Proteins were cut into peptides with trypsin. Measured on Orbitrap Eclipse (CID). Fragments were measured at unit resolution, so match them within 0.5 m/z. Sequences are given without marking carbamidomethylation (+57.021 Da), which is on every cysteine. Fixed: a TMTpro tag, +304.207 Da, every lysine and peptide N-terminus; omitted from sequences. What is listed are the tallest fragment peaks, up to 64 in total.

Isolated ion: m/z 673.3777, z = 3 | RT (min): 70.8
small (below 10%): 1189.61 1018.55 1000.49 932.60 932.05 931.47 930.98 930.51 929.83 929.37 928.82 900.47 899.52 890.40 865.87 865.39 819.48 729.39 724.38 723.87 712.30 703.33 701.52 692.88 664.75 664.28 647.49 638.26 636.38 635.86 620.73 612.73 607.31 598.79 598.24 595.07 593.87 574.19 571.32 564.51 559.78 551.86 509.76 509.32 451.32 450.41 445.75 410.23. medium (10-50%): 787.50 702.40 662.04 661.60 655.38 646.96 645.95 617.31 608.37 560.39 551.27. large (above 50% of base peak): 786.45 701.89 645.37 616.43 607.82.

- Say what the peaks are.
  616.43 is y6, 729.39 is y7, 786.45 is y8, 899.52 is y9, 635.86 is y13^2, 890.40 is b6, 1018.55 is b7, 560.39 is b8^2, 645.37 is b10^2, 701.89 is b11^2, 598.24 is y6-18, 551.27 is b8-18^2, 607.82 is b9-18^2, 617.31 is y6 13C, 787.50 is y8 13C, 900.47 is y9 13C

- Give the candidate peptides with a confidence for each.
  TVNEAAQTLGIPSGTVR (confidence 99%)